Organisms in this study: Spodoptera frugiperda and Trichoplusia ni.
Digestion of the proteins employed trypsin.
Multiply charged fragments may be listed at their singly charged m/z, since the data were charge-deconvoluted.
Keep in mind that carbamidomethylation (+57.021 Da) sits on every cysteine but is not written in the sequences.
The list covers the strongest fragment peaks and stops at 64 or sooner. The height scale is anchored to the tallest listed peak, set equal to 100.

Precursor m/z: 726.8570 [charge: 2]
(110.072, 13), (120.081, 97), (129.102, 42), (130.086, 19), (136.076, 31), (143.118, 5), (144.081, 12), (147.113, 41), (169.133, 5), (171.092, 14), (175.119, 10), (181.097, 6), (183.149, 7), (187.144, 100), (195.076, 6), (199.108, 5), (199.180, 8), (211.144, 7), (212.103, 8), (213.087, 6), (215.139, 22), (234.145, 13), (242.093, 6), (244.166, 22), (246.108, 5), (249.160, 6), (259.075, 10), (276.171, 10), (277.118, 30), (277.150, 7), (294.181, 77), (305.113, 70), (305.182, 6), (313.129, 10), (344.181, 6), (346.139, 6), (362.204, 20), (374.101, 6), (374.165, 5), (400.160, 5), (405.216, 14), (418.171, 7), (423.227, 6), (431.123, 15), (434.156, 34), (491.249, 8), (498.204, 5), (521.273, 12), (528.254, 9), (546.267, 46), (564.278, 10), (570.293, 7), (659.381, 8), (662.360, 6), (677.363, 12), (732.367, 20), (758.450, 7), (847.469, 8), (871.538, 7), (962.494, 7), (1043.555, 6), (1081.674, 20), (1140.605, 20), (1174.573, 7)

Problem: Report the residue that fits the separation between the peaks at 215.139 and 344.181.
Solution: A difference of 129.042 is observed; it matches glutamate (E), residue mass 129.043.

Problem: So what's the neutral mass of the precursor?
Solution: M = (m/z − 1.00728) × 2 = 1451.699 Da.

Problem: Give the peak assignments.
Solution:
mz,ion
147.11,y1 +K
234.15,y2 +S
305.18,y3 +A
362.20,y4 +G
564.28,y5 +W(ox)
677.36,y6 +L
847.47,y8 +GL
962.49,y9 +D
215.14,b2 +TI
344.18,b3 +E
129.10,y1-H2O
130.09,y1-NH3
546.27,y5-H2O
1174.57,y11-CH4SO
187.14,a2
418.17,int. W(ox)GAS

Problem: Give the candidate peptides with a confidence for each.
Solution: {"TIEM(ox)DGLLW(ox)GASK": "strong"}

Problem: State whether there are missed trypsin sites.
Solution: Count: 0.

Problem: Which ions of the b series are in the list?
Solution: b2 and b3.

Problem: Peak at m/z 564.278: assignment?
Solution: The identity of the m/z 564.278 peak is y5: the last 5 residues (WGASK), charge 1+.